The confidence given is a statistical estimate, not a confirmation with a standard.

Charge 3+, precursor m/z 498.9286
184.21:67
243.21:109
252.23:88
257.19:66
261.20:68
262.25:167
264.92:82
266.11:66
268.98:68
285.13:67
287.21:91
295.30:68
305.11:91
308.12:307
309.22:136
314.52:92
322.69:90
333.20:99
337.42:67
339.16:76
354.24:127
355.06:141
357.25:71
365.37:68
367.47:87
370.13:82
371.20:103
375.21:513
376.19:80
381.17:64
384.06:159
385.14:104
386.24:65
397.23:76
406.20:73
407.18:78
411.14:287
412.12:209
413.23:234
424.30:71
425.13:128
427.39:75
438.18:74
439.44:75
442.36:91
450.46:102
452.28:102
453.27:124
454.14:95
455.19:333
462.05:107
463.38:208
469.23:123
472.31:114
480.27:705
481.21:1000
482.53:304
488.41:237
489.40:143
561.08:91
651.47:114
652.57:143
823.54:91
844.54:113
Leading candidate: [Carbamidomethyl]-VKQVC[Carbamidomethyl]GDYLLSR
How sure: 70%
Also possible: none found
Neutral mass: 1493.764 Da
Fragment ions: 262.25 is y2, 285.13 is b2, 357.25 is y3-H2O, 365.37 is b6(2+), 375.21 is y3, 376.19 is y3+i, 384.06 is y6(2+), 413.23 is b3, 488.41 is y4, 561.08 is b9(2+), 651.47 is y5, 823.54 is y7, 844.54 is b7

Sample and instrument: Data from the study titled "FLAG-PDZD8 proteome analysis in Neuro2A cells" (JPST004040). The sample was taken from Mus musculus. The sample: strain: Neuro2A; material: cells; extract: anti-FLAG immunoprecipitate, SDS-PAGE gel. The proteins underwent trypsin digestion. Mass spectrometer used: LTQ Orbitrap. Fragment m/z values are accurate only to about 0.5.